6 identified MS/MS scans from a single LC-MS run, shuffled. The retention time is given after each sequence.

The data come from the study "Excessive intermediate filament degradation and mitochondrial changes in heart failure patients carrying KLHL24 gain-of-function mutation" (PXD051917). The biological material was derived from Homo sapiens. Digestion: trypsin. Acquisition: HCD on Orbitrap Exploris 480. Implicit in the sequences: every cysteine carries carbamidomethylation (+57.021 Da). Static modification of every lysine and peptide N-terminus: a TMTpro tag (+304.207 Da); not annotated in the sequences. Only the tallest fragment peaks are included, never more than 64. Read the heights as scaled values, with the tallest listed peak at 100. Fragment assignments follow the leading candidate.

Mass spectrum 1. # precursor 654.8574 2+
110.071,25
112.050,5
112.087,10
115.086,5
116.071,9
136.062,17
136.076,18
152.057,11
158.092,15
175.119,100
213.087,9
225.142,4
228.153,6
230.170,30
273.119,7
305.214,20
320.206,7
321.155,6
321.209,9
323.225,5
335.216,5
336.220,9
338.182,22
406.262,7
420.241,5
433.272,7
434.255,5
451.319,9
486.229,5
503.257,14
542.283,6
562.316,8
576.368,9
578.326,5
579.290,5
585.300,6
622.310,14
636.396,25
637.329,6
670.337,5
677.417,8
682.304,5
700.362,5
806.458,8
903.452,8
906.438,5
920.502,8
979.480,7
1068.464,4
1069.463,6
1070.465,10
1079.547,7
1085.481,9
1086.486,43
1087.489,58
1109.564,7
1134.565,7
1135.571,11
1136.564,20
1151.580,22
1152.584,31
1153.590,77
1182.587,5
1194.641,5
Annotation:
175.119 → y1+ +R
503.257 → y4+ +NVD
903.452 → y8+
406.262 → b1+ +T
576.368 → b3+ +GL
677.417 → b4+ +T
806.458 → b5+ +E
920.502 → b6+ +N
158.092 → y1-NH3+
273.119 → y2-NH3+
486.229 → y4-NH3+
112.087 → imm(R-NH3)
305.214 → tag ion
Likeliest peptide: TGLTENVDR
Match confidence: confident, 99%
Retention time: 60.4 min

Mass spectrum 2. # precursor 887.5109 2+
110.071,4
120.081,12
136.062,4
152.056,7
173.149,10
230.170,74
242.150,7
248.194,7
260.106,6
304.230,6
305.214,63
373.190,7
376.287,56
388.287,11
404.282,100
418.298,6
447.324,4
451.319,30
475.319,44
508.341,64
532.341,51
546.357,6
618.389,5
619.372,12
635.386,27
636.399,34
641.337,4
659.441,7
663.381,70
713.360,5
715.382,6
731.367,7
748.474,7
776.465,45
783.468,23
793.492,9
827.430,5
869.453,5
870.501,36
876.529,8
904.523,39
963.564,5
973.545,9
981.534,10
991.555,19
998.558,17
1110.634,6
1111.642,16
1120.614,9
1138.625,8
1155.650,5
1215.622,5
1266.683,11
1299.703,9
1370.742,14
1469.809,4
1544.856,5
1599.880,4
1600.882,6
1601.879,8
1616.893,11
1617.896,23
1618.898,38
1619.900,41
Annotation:
451.319 → y1+ +K
508.341 → y2+ +G
636.399 → y3+ +Q
783.468 → y4+ +F
870.501 → y5+ +S
998.558 → y6+ +Q
1111.642 → y7+ +L
1299.703 → y9+ +GM
1370.742 → y10+ +A
404.282 → b1+ +V
475.319 → b2+ +A
532.341 → b3+ +G
663.381 → b4+ +M
776.465 → b5+ +L
904.523 → b6+ +Q
991.555 → b7+ +S
1138.625 → b8+ +F
1266.683 → b9+ +Q
618.389 → y3-H2O+
619.372 → y3-NH3+
981.534 → y6-NH3+
973.545 → b7-H2O+
1120.614 → b8-H2O+
376.287 → a1+
447.324 → a2+
635.386 → a4+
748.474 → a5+
876.529 → a6+
963.564 → a7+
1110.634 → a8+
242.150 → internal-LQ
260.106 → internal-AGM
373.190 → internal-MLQ
120.081 → imm(F)
305.214 → tag ion
Likeliest peptide: VAGMLQSFQGK
Match confidence: confident, 99%
Retention time: 107.1 min

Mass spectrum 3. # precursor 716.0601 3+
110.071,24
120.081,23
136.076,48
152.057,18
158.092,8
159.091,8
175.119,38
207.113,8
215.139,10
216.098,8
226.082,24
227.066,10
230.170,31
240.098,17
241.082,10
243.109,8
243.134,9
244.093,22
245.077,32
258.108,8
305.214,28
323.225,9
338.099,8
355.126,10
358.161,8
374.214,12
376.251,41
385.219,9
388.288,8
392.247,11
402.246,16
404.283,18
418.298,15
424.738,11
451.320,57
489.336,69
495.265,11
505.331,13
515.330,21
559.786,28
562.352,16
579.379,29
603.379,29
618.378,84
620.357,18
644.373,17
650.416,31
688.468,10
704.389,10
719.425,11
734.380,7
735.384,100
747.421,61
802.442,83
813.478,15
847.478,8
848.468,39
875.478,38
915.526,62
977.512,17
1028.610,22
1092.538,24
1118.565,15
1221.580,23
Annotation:
175.119 → y1+ +R
402.246 → y4+ +GGL
515.330 → y5+ +L
644.373 → y6+ +E
802.442 → y8+ +SA
915.526 → y9+ +L
1028.610 → y10+ +L
376.251 → b1+ +A
489.336 → b2+ +L
618.378 → b3+ +E
747.421 → b4+ +E
875.478 → b5+ +Q
1118.565 → b7+ +NE
158.092 → y1-NH3+
385.219 → y4-NH3+
719.425 → a4+
847.478 → a5+
305.214 → tag ion
Likeliest peptide: ALEEQNELLSAELGGLR
Match confidence: confident, 99%
Retention time: 115.3 min

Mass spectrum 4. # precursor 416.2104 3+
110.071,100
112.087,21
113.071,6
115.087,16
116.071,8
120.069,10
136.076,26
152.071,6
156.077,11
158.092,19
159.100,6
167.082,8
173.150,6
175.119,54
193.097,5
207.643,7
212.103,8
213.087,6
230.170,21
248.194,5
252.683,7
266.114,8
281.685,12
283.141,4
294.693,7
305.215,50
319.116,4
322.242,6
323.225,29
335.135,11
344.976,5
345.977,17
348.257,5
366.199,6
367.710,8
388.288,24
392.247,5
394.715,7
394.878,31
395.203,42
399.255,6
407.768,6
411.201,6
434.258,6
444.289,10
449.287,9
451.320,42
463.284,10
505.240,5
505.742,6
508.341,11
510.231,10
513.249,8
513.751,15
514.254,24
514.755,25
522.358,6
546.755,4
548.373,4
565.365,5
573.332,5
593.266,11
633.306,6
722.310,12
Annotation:
175.119 → y1+ +R
395.203 → y3+ +GY
510.231 → y4+ +D
158.092 → y1-NH3+
593.266 → y5-CH4SO+
722.310 → y6-CH4SO+
573.332 → b2-NH3+
394.878 → precursor-CH4SO+++
112.087 → imm(R-NH3)
136.076 → imm(Y)
305.215 → tag ion
Likeliest peptide: REM[+15.9949]DGYR
Match confidence: fairly confident, 95%
Retention time: 45.1 min

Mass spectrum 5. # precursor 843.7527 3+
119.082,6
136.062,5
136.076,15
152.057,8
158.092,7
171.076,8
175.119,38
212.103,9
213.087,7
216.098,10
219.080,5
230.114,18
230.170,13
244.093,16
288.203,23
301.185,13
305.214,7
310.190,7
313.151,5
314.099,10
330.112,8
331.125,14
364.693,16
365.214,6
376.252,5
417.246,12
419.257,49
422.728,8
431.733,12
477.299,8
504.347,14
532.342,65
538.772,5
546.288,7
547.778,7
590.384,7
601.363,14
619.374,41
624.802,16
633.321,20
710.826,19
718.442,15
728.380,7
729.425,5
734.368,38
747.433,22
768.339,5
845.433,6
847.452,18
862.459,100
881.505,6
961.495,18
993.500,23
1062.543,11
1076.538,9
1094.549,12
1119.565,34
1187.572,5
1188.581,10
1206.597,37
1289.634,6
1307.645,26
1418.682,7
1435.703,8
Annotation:
175.119 → y1+ +R
288.203 → y2+ +L
417.246 → y3+ +E
546.288 → y4+ +E
633.321 → y5+ +S
734.368 → y6+ +T
847.452 → y7+ +L
961.495 → y8+ +N
1062.543 → y9+ +T
1119.565 → y10+ +G
1206.597 → y11+ +S
1307.645 → y12+ +T
1435.703 → y13+ +Q
419.257 → b1+ +N
532.342 → b2+ +I
619.374 → b3+ +S
747.433 → b4+ +Q
862.459 → b5+ +D
993.500 → b6+ +M
1094.549 → b7+ +T
158.092 → y1-NH3+
1188.581 → y11-H2O+
1289.634 → y12-H2O+
1418.682 → y13-NH3+
601.363 → b3-H2O+
729.425 → b4-H2O+
845.433 → b5-NH3+
1076.538 → b7-H2O+
504.347 → a2+
212.103 → internal-TQ-H2O
216.098 → internal-SQ
230.114 → internal-TQ
244.093 → internal-QD
331.125 → internal-SQD
305.214 → tag ion
Likeliest peptide: NISQDMTQTSGTNLTSEELR
Match confidence: confident, 99%
Retention time: 86.2 min

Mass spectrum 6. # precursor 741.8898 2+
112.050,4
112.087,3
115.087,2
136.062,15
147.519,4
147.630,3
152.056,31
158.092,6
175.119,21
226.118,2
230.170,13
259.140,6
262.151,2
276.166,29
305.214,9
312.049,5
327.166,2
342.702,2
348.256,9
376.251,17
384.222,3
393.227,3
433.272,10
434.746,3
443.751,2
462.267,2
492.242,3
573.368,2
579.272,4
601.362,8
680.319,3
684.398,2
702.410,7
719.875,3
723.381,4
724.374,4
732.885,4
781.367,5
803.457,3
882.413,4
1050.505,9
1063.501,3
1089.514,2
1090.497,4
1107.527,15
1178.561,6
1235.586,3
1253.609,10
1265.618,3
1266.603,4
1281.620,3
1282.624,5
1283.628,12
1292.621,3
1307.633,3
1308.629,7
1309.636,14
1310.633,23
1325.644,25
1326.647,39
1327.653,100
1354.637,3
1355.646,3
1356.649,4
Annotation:
175.119 → y1+ +R
276.166 → y2+ +T
492.242 → y4+ +SE
579.272 → y5+ +S
680.319 → y6+ +T
781.367 → y7+ +T
882.413 → y8+ +T
1050.505 → y10+ +PA
1107.527 → y11+ +G
376.251 → b1+ +A
433.272 → b2+ +G
601.362 → b4+ +PA
702.410 → b5+ +T
803.457 → b6+ +T
158.092 → y1-NH3+
259.140 → y2-NH3+
1089.514 → y11-H2O+
1090.497 → y11-NH3+
684.398 → b5-H2O+
348.256 → a1+
573.368 → a4+
732.885 → precursor-H2O++
226.118 → internal-GPA
327.166 → internal-GPAT
112.087 → imm(R-NH3)
305.214 → tag ion
Likeliest peptide: AGPATTTSSETR
Match confidence: confident, 99%
Retention time: 43.7 min